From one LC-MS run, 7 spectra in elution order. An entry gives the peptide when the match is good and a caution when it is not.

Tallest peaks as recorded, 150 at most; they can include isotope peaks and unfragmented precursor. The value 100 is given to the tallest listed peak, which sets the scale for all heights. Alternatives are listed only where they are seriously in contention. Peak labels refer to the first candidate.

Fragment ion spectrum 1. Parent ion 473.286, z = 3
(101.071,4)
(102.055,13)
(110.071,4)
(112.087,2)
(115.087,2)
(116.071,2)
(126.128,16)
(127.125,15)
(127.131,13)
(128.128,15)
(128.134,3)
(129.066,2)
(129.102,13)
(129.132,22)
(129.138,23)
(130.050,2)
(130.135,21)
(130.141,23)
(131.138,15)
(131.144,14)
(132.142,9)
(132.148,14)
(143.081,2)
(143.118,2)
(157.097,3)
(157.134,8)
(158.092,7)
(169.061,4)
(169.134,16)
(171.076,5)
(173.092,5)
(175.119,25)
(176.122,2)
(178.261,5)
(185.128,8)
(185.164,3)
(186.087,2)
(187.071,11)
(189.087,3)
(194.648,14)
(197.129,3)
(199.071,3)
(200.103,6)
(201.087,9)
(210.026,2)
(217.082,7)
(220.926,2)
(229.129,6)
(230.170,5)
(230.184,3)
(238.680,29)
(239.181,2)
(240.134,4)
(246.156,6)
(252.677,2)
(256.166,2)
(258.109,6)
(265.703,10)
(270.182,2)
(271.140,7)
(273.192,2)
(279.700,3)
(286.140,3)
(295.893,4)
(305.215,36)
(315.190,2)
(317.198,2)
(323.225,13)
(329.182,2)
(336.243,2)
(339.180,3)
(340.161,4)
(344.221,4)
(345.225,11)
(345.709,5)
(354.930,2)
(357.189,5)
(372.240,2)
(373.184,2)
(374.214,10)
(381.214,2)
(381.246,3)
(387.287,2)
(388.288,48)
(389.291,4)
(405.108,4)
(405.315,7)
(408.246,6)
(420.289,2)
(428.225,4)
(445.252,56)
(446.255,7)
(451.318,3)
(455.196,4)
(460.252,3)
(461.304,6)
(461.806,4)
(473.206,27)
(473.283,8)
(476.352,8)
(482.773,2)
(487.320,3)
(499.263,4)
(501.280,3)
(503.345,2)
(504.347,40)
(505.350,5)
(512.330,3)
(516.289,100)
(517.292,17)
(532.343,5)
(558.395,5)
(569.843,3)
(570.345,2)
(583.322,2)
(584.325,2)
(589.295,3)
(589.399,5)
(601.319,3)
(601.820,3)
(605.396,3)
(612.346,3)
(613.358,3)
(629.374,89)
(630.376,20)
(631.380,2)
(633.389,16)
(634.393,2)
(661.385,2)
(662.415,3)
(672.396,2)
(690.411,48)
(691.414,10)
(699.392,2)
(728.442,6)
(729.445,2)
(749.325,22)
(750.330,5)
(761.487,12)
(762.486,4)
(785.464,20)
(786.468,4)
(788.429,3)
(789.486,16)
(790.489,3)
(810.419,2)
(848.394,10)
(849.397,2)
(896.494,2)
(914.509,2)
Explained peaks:
101.071  imm Q
102.055  imm E
112.087  imm R-NH3
115.087  int(AA-CO)
126.128  tag reporter
127.125  tag reporter
127.131  tag reporter
128.128  tag reporter
128.134  tag reporter
129.102  int(GV-CO)
129.132  tag reporter
129.138  tag reporter
130.135  tag reporter
130.141  tag reporter
131.138  tag reporter
131.144  tag reporter
132.142  tag reporter
132.148  tag reporter
143.081  int(AA)
157.097  int(GV)
157.134  int(LA-CO)
158.092  y1-NH3
169.061  int(EG-H2O)
173.092  int(AE-CO)
175.119  y1
176.122  y1 iso1
185.128  int(LA)
187.071  int(EG)
200.103  int(AQ)
201.087  int(AE)
229.129  y2-NH3
246.156  y2
252.677  b2++
256.166  int(LAA)
258.109  int(AEG)
270.182  int(GVL)
271.140  int(AAQ)
286.140  int(EGV)
305.215  whole tag
315.190  y6++
317.198  b3++
345.709  b4++
357.189  y3-NH3
374.214  y3
405.315  a1
428.225  y4-NH3
445.252  y4
446.255  y4 iso1
476.352  a2
487.320  b2-NH3
499.263  y5-NH3
504.347  b2
505.350  b2 iso1
516.289  y5
517.292  y5 iso1
605.396  a3
612.346  y6-NH3
629.374  y6
630.376  y6 iso1
631.380  y6 iso2
633.389  b3
634.393  b3 iso1
662.415  a4
672.396  b4-H2O
690.411  b4
691.414  b4 iso1
728.442  y7
729.445  y7 iso1
761.487  a5
762.486  a5 iso1
785.464  y8
786.468  y8 iso1
789.486  b5
790.489  b5 iso1
896.494  y9-H2O
914.509  y9
Proposed peptide: K[+304.2071]AEGVLAAQAR
ID confidence: 98%
Calculated monoisotopic mass: 1416.8374 Da | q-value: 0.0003

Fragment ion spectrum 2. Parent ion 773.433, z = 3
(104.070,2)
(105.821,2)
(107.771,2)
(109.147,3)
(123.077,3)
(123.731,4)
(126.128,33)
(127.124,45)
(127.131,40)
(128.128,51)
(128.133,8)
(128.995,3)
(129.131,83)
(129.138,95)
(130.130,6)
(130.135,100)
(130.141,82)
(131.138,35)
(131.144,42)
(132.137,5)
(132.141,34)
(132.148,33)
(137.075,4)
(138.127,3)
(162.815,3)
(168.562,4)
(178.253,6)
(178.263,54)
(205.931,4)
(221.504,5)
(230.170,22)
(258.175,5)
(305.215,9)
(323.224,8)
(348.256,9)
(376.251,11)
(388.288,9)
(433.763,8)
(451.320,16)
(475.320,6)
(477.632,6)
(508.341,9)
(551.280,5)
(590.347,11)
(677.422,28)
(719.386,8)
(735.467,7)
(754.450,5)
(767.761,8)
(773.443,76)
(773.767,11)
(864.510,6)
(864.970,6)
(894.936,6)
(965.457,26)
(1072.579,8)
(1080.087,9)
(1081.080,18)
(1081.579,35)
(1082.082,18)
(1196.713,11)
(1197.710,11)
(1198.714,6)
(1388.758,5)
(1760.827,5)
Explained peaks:
126.128  tag reporter
127.124  tag reporter
127.131  tag reporter
128.128  tag reporter
128.133  tag reporter
129.131  tag reporter
129.138  tag reporter
130.130  tag reporter
130.135  tag reporter
130.141  tag reporter
131.138  tag reporter
131.144  tag reporter
132.137  tag reporter
132.141  tag reporter
132.148  tag reporter
305.215  whole tag
348.256  a1
376.251  b1
451.320  y1
475.320  b2
508.341  y2
590.347  b3
677.422  y7++
719.386  b4
735.467  y4
767.761  prec-NH3+++
864.510  y5
864.970  y10++
965.457  b6
Proposed peptide: [+304.2071]-AVDEMN[+0.9840]GK[+304.2071]ELNGK[+304.2071]
ID confidence: 90%
Calculated monoisotopic mass: 2317.2769 Da

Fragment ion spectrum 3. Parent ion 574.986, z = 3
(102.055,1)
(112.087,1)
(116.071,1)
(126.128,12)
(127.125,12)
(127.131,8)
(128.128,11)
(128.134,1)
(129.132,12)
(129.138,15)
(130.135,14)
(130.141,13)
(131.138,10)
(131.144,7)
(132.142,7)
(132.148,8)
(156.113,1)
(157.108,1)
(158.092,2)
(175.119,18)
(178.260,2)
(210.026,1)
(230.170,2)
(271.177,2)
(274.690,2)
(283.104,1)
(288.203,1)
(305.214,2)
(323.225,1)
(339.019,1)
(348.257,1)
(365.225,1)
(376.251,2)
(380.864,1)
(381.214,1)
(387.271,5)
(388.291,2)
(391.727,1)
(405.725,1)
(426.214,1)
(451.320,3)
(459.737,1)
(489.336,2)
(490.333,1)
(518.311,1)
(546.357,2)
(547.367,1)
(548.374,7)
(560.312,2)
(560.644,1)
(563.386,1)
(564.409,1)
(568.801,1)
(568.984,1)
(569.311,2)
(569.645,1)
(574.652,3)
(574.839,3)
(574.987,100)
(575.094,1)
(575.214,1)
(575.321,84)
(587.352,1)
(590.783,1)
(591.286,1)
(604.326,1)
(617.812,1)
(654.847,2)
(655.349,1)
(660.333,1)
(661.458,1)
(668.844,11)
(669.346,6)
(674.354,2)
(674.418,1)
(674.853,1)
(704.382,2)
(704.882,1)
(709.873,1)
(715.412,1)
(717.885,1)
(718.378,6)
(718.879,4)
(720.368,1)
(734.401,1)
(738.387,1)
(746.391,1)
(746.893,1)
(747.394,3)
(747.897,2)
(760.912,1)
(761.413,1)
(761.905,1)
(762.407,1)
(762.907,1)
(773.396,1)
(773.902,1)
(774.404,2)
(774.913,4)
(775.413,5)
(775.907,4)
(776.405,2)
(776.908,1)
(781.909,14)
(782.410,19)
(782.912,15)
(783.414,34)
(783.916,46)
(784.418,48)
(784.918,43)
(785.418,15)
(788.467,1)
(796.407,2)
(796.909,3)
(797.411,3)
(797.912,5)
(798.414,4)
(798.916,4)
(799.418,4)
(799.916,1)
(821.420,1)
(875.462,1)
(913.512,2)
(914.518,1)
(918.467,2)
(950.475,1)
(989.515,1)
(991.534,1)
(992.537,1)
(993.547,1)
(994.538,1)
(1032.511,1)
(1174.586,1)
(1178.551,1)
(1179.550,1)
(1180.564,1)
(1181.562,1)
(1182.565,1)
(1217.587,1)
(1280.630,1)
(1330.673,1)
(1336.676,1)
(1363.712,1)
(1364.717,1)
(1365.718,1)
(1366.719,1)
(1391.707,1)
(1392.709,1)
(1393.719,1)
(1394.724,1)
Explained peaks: none made
Proposed peptide: unknown

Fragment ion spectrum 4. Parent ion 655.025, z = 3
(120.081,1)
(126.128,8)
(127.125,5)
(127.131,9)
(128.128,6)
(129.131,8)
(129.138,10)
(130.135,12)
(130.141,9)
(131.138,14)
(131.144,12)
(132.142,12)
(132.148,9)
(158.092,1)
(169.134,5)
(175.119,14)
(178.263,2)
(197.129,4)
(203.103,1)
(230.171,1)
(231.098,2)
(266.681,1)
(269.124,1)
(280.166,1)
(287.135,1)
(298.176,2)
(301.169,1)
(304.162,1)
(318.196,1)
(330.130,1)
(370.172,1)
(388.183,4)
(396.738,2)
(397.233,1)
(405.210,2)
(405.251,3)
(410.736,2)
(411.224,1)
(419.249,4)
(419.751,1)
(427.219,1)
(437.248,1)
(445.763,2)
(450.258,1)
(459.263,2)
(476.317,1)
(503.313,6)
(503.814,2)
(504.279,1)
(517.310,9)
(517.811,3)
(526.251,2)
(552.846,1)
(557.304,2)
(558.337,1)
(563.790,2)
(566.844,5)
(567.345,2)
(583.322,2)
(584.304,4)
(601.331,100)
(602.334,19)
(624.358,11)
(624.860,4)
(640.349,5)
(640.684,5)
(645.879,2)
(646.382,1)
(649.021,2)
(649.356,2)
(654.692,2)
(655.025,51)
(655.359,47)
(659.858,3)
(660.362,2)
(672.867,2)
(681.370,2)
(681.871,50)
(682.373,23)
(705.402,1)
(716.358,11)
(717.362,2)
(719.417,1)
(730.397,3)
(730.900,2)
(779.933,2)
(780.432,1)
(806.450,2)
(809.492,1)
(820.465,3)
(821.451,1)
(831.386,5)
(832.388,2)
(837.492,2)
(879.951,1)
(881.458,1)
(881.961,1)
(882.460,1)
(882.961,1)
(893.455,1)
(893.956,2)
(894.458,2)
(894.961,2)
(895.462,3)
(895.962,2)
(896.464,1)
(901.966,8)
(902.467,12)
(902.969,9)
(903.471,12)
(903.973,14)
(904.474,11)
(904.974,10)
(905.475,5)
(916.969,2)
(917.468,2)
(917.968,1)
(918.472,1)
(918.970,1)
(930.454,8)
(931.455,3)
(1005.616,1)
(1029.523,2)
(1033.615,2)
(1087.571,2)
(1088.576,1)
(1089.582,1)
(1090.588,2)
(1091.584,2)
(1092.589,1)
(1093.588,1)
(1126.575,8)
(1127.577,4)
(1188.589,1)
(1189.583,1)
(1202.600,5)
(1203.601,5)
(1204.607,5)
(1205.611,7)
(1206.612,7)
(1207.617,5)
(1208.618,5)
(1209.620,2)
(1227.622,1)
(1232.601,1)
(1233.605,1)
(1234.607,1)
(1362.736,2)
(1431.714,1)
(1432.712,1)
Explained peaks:
120.081  imm F
126.128  tag reporter
127.125  tag reporter
127.131  tag reporter
128.128  tag reporter
129.131  tag reporter
129.138  tag reporter
130.135  tag reporter
130.141  tag reporter
131.138  tag reporter
131.144  tag reporter
132.142  tag reporter
132.148  tag reporter
158.092  y1-NH3
169.134  int(PV-CO)
175.119  y1
197.129  int(PV)
203.103  int(TE-CO)
231.098  int(TE)
266.681  b2++
280.166  int(TPV-H2O)
287.135  y2-NH3
298.176  int(TPV)
301.169  y5++
304.162  y2
330.130  int(VDD)
388.183  y3-NH3
405.210  y3
410.736  b5-NH3++
411.224  int(PVVD)
419.249  b5++
419.751  b5++ iso1
427.219  int(PVTE)
459.263  b6-NH3++
504.279  y4
517.310  b7++
517.811  b7++ iso1
526.251  int(PVVDD)
563.790  y10++
566.844  b8++
567.345  b8++ iso1
583.322  y5-H2O
584.304  y5-NH3
601.331  y5
602.334  y5 iso1
624.358  b9++
624.860  b9++ iso1
649.021  prec-H2O+++
649.356  prec-H2O+++ iso1
655.025  prec+++
655.359  prec+++ iso1
672.867  b10-H2O++
681.871  b10++
682.373  b10++ iso1
716.358  y6
717.362  y6 iso1
719.417  b4-NH3
730.397  b11++
730.900  b11++ iso1
779.933  b12++
780.432  b12++ iso1
809.492  a5
820.465  b5-NH3
821.451  b13-H2O++
831.386  y7
832.388  y7 iso1
837.492  b5
930.454  y8
931.455  y8 iso1
1005.616  a7
1029.523  y9
1033.615  b7
1126.575  y10
1127.577  y10 iso1
1227.622  y11
1362.736  b10
1431.714  y13
1432.712  y13 iso1
Proposed peptide: [+304.2071]-GR[+14.0157]GFTPVVDDPVTER
ID confidence: 90%
Calculated monoisotopic mass: 1962.0495 Da

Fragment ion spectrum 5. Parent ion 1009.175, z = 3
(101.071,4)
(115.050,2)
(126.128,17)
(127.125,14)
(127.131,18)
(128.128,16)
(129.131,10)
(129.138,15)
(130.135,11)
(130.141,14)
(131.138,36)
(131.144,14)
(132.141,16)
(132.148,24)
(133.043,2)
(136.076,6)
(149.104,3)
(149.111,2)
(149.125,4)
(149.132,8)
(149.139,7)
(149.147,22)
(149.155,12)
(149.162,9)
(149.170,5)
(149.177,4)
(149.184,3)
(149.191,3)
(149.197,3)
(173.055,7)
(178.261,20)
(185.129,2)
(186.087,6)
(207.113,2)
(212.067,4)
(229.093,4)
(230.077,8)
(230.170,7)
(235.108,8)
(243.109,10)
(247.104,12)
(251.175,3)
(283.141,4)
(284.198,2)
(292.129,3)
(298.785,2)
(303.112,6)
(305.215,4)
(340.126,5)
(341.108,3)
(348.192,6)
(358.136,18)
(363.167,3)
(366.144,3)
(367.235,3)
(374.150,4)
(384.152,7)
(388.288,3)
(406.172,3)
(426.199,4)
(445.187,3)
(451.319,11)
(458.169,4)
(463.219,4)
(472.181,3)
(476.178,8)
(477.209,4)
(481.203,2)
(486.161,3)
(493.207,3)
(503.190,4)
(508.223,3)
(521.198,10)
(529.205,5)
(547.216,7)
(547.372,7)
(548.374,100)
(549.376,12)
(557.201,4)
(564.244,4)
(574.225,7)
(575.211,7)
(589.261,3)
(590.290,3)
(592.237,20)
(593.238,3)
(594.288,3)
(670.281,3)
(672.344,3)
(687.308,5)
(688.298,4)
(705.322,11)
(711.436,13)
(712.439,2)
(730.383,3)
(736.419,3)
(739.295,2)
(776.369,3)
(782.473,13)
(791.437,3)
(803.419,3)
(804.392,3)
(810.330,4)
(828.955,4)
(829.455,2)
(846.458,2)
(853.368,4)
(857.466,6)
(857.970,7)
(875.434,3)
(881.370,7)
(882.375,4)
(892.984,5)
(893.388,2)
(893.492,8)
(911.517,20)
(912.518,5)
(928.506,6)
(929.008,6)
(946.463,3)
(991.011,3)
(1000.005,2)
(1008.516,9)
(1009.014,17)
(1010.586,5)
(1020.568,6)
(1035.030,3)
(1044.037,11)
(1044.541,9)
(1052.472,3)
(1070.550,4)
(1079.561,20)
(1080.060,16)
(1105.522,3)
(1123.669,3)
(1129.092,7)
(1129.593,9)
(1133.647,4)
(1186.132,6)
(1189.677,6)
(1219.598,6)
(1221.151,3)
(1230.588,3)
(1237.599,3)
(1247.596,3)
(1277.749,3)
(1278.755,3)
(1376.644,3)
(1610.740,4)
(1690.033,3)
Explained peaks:
101.071  imm Q
115.050  int(GG)
126.128  tag reporter
127.125  tag reporter
127.131  tag reporter
128.128  tag reporter
129.131  tag reporter
129.138  tag reporter
130.135  tag reporter
130.141  tag reporter
131.138  tag reporter
131.144  tag reporter
132.141  tag reporter
132.148  tag reporter
133.043  imm C(cam)
136.076  imm Y
173.055  b2
185.129  int(AL)
186.087  int(GQ)
207.113  int(YA-CO)
212.067  b3-H2O
230.077  b3
235.108  int(YA)
243.109  int(GGQ)
284.198  int(ALV)
292.129  int(QY)
303.112  int(AAC[+57.0215])
305.215  whole tag
340.126  b4-H2O
341.108  b4-NH3
348.192  int(YAL)
358.136  b4
363.167  int(QYA)
374.150  int(AAC[+57.0215]A)
406.172  int(GGQY)
451.319  y1
463.219  int(VEAY)
493.207  a5
503.190  b5-H2O
521.198  b5
548.374  y2
549.376  y2 iso1
564.244  a6
574.225  b6-H2O
575.211  b6-NH3
592.237  b6
593.238  b6 iso1
687.308  b7-H2O
688.298  b7-NH3
705.322  b7
711.436  y3
712.439  y3 iso1
782.473  y4
804.392  b8
875.434  b9
911.517  y5
912.518  y5 iso1
946.463  b10
1123.669  y7
1277.749  y9-CH4SO
1278.755  y9-CH4SO iso1
Proposed peptide: DGGQYALVAAC[+57.0215]AAGGQGHAM[+15.9949]IVEAYPK[+304.2071]
ID confidence: 85%
Close rivals: DGGQYALVAAC[+57.0215]AAGGQGH[+15.9949]AMIVEAYPK[+304.2071] (5%)
Calculated monoisotopic mass: 3024.4758 Da | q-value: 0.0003

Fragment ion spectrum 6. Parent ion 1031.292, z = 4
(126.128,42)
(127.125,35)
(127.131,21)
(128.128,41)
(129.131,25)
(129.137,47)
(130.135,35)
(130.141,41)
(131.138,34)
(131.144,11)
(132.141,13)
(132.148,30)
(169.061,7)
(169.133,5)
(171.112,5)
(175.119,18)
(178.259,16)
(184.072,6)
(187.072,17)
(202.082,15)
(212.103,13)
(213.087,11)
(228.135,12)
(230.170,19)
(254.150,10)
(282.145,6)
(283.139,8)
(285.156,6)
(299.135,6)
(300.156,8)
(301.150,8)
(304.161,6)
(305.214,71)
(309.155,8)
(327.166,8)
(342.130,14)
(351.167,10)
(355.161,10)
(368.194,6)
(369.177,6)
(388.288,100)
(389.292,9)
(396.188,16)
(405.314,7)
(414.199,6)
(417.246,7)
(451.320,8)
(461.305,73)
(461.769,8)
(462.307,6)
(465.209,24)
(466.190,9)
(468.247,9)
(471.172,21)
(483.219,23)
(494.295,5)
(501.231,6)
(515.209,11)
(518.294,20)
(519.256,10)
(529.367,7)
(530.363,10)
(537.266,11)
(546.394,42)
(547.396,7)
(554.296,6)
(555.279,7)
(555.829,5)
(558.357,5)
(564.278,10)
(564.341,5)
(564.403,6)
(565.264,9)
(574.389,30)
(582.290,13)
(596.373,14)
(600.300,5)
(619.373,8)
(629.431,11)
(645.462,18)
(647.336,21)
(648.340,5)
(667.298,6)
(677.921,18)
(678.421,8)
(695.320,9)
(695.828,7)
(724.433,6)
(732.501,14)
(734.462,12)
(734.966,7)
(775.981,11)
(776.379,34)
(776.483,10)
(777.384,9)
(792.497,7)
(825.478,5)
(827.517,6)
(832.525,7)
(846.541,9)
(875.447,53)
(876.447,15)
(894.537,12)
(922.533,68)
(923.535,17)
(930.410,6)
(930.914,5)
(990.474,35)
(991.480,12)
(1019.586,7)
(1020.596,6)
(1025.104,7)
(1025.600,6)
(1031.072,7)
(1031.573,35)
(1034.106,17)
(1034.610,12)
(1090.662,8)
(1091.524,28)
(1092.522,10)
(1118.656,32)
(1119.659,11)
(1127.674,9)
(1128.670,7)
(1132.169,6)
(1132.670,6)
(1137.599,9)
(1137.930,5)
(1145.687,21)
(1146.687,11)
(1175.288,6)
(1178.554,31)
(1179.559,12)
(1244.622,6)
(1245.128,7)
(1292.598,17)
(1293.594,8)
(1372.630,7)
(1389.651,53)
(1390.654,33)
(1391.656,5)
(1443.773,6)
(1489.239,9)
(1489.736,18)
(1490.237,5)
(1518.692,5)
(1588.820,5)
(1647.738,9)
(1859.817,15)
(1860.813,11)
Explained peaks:
126.128  tag reporter
127.125  tag reporter
127.131  tag reporter
128.128  tag reporter
129.131  tag reporter
129.137  tag reporter
130.135  tag reporter
130.141  tag reporter
131.138  tag reporter
131.144  tag reporter
132.141  tag reporter
132.148  tag reporter
169.061  b2-H2O
175.119  y1
187.072  b2
282.145  b3-H2O
283.139  int(NSV-H2O)
285.156  int(GLN)
299.135  int(PNS)
300.156  b3
301.150  int(NSV)
304.161  y2
305.214  whole tag
309.155  int(PTQ-H2O)
327.166  int(PTQ)
342.130  int(PDE)
396.188  b4-H2O
414.199  b4
417.246  y3
471.172  int(PDEE)
483.219  b5-H2O
501.231  b5
515.209  int(PNSTD)
518.294  y4
564.341  b8-H2O++
582.290  b6-H2O
600.300  b6
629.431  int(K[+304.2071]PV)
645.462  int(VIK[+304.2071])
647.336  y5
648.340  y5 iso1
667.298  int(PVPDEE)
724.433  int(QYK[+304.2071])
776.379  y6
777.384  y6 iso1
792.497  int(YK[+304.2071]PV)
825.478  int(TQYK[+304.2071])
875.447  y7
876.447  y7 iso1
922.533  int(PTQYK[+304.2071])
923.535  int(PTQYK[+304.2071]) iso1
930.410  y16++
930.914  y16++ iso1
990.474  y8
991.480  y8 iso1
1019.586  int(PTQYK[+304.2071]P)
1020.596  int(PTQYK[+304.2071]P) iso1
1025.104  b13-H2O++
1025.600  b13-H2O++ iso1
1034.106  b13++
1034.610  b13++ iso1
1091.524  y9
1092.522  y9 iso1
1127.674  b8-H2O
1128.670  b8-H2O iso1
1132.169  b15++
1132.670  b15++ iso1
1145.687  b8
1146.687  b8 iso1
1178.554  y10
1179.559  y10 iso1
1244.622  y19++
1245.128  y19++ iso1
1292.598  y11
1293.594  y11 iso1
1372.630  y12-NH3
1389.651  y12
1390.654  y12 iso1
1391.656  y12 iso2
1489.239  y23++
1489.736  y23++ iso1
1490.237  y23++ iso2
1518.692  y13
1647.738  y14
1859.817  y16
1860.813  y16 iso1
Proposed peptide: EGLNSVIK[+304.2071]PTQYK[+304.2071]PVPDEEPNSTDVEETLER
ID confidence: 99%
Calculated monoisotopic mass: 4121.1301 Da | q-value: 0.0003

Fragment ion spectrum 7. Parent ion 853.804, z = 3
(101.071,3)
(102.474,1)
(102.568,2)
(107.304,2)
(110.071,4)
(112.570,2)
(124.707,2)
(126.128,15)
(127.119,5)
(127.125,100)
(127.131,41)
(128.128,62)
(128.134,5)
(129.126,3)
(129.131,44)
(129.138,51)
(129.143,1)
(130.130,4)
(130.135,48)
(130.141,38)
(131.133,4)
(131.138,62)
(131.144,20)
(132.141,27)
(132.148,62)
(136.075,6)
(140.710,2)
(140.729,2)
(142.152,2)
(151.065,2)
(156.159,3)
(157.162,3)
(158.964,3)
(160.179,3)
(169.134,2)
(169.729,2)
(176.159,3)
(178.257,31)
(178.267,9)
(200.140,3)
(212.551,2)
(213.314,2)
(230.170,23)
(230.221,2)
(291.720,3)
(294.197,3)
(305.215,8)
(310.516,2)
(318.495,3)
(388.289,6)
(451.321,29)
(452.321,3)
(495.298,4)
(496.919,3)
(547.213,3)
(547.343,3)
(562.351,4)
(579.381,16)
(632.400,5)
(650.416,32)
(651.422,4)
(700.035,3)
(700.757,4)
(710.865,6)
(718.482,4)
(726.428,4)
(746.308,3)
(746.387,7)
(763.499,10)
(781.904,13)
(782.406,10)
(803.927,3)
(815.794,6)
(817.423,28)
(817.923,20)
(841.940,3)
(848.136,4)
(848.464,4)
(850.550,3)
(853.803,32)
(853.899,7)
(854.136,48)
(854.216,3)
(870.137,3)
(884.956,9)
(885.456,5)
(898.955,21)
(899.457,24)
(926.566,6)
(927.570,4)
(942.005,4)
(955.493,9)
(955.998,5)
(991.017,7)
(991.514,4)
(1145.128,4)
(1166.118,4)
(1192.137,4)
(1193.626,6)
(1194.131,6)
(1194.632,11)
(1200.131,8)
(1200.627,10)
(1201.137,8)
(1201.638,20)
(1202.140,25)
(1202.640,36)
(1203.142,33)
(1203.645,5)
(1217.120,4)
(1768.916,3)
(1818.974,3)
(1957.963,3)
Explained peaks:
101.071  imm Q
126.128  tag reporter
127.119  tag reporter
127.125  tag reporter
127.131  tag reporter
128.128  tag reporter
128.134  tag reporter
129.126  tag reporter
129.131  tag reporter
129.138  tag reporter
129.143  tag reporter
130.130  tag reporter
130.135  tag reporter
130.141  tag reporter
131.133  tag reporter
131.138  tag reporter
131.144  tag reporter
132.141  tag reporter
132.148  tag reporter
136.075  imm Y
305.215  whole tag
451.321  y1
452.321  y1 iso1
562.351  y2-NH3
579.381  y2
650.416  y3
651.422  y3 iso1
710.865  b9++
746.387  b10++
763.499  y4
781.904  b11++
782.406  b11++ iso1
817.423  b12++
817.923  b12++ iso1
848.136  prec-NH3+++
848.464  prec-NH3+++ iso1
853.803  prec+++
854.136  prec+++ iso1
898.955  b13++
899.457  b13++ iso1
926.566  y5
927.570  y5 iso1
955.493  b14++
955.998  b14++ iso1
991.017  b15++
991.514  b15++ iso1
Proposed peptide: DSEEERIK[+304.2071]EAAAYIAQK[+304.2071]
ID confidence: 99%
Calculated monoisotopic mass: 2558.3837 Da | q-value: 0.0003

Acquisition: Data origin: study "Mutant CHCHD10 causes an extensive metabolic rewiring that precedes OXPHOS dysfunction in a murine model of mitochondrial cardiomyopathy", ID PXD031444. This one is from Mus musculus. Conditions of this sample: material: heart. Proteins were subjected to digestion with trypsin. Data were collected with HCD fragmentation on Orbitrap Fusion Lumos.